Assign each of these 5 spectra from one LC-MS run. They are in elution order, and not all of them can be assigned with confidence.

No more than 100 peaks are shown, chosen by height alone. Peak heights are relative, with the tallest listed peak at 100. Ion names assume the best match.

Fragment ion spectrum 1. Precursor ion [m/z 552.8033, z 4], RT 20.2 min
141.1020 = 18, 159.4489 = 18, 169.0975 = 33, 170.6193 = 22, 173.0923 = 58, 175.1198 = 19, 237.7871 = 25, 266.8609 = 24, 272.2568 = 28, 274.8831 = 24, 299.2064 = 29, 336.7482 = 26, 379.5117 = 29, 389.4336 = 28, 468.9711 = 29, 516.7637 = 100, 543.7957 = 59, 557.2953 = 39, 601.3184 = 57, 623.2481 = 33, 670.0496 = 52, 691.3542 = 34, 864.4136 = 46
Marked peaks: no assignments
Plausible peptides: unknown

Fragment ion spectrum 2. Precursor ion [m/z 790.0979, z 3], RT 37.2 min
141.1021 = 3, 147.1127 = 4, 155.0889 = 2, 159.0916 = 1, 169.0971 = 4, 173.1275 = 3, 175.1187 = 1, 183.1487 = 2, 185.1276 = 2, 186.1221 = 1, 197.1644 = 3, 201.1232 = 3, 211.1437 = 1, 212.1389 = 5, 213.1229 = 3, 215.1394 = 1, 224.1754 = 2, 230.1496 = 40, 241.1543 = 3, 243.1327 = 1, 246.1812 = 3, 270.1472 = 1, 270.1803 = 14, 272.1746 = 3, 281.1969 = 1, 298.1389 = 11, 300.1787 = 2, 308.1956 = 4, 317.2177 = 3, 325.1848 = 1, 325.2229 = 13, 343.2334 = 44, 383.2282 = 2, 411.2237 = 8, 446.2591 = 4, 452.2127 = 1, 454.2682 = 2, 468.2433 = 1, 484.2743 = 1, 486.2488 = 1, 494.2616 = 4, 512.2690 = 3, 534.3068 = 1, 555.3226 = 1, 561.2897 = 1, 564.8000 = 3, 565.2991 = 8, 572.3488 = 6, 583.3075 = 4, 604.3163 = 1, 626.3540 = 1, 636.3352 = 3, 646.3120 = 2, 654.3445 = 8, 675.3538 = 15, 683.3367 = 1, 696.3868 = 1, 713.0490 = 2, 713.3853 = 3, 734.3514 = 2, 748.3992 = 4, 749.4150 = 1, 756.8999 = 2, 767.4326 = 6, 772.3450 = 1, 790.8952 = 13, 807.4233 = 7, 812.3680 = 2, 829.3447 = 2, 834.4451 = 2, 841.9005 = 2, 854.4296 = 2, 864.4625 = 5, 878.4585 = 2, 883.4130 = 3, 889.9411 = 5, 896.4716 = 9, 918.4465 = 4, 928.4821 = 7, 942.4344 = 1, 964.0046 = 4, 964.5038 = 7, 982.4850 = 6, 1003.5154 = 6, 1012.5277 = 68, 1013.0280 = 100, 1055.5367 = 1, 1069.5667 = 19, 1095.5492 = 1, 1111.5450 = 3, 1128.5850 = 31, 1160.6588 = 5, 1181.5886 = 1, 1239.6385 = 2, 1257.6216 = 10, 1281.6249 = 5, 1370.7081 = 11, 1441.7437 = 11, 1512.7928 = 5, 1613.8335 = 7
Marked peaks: no assignments
Plausible peptides: not identified
Some peaks fit a peptide that may have been co-isolated: TKIPAELTAALEPIKDNDEAVK, charge 3, m/z 789.43; its peaks: y1 147.1127, b2 230.1496, y2 246.1812, y3 317.2177, b3 343.2334, y4 446.2591, y5 561.2897, y8 918.4465, y10 1128.5850, y12 1370.7081, y13 1441.7437, y14 1512.7928, y15 1613.8335

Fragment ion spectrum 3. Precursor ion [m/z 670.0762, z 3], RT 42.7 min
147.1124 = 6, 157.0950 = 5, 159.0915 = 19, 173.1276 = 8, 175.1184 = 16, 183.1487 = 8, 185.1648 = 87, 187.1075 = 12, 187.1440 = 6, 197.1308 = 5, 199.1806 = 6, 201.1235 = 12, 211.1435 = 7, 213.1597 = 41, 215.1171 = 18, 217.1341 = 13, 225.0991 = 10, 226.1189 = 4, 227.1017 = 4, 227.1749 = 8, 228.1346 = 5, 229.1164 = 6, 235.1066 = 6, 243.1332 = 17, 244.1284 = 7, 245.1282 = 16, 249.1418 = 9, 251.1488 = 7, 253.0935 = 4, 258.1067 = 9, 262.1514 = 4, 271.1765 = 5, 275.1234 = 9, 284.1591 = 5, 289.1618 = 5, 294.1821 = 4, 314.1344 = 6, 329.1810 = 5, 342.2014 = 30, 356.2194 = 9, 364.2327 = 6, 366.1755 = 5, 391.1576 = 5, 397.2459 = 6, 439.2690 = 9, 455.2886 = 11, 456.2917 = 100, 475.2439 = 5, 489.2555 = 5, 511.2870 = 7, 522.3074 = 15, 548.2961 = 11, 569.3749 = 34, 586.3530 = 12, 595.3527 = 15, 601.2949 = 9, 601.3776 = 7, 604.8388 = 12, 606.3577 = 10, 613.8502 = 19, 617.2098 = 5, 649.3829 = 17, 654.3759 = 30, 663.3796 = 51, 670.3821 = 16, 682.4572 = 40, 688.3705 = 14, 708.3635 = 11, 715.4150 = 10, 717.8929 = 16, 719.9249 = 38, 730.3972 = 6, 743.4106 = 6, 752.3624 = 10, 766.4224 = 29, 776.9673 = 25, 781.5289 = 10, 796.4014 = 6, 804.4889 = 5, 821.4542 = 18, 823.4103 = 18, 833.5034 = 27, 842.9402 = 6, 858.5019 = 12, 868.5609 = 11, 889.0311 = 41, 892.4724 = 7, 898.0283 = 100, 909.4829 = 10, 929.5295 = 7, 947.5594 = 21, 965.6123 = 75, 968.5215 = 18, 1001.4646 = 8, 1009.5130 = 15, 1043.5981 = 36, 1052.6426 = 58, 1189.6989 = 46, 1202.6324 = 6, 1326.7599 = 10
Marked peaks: no assignments
Plausible peptides: unidentified

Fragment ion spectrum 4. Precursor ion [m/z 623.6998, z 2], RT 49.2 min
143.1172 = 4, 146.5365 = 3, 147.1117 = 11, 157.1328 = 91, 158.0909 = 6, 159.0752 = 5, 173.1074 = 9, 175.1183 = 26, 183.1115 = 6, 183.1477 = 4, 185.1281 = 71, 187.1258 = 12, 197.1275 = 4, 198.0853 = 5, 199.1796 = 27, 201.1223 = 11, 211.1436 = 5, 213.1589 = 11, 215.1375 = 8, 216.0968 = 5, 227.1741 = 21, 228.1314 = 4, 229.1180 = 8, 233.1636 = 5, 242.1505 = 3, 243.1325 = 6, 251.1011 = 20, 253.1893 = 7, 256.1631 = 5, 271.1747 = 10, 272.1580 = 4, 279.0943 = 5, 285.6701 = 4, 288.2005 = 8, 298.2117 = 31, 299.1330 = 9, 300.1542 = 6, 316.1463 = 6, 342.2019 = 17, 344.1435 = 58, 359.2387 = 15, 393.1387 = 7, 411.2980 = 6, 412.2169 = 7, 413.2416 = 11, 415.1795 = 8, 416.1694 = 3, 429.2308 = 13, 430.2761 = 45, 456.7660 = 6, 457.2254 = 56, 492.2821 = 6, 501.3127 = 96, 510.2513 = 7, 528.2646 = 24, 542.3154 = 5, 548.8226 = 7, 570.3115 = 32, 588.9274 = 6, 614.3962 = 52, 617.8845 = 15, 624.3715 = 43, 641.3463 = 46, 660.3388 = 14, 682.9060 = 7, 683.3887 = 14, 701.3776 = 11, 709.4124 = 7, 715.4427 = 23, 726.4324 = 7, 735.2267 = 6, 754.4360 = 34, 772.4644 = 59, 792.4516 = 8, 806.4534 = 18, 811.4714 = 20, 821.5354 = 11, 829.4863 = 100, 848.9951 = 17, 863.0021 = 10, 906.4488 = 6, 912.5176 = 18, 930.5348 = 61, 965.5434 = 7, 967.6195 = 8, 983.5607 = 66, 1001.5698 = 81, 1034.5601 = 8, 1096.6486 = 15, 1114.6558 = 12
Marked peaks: no assignments
Plausible peptides: unassigned

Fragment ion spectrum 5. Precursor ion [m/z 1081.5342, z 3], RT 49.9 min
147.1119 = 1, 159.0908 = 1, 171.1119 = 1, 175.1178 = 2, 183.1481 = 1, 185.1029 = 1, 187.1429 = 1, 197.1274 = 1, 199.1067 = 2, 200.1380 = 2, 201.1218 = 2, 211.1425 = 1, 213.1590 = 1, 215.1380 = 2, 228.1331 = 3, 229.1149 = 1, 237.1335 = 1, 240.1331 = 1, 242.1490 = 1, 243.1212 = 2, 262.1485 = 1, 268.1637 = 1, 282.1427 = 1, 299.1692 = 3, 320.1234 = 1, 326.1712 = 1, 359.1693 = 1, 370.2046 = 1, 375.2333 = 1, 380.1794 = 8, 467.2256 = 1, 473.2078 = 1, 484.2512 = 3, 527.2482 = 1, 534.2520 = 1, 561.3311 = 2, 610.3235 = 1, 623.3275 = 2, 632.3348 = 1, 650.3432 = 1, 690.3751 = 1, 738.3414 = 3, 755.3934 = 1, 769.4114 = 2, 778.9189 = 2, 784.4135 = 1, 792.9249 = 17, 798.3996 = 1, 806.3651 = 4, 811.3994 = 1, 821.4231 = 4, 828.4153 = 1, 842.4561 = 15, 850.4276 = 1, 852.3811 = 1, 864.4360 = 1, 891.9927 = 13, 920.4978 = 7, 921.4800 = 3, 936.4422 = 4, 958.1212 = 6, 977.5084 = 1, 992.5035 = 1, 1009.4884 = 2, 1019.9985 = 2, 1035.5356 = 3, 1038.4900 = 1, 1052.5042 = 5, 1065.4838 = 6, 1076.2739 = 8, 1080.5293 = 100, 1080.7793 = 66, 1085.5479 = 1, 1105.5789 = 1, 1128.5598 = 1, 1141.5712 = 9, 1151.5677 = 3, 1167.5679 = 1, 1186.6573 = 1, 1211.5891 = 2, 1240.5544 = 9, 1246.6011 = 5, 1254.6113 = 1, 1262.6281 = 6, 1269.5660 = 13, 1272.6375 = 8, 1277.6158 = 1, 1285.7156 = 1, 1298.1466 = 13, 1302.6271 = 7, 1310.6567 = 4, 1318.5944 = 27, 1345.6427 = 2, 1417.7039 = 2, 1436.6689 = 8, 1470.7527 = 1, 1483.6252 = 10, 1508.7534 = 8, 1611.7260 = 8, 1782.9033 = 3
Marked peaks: no assignments
Plausible peptides: no peptide assigned

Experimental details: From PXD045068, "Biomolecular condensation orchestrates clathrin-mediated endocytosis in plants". Organism(s): Arabidopsis thaliana. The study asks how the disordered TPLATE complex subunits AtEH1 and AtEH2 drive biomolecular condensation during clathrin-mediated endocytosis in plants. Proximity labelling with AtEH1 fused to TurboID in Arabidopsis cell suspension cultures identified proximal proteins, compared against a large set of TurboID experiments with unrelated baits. Recorded for this sample: strain: PSB-D; material: cell suspension culture. Proteins were digested with trypsin. For these measurements the instrument was Q Exactive.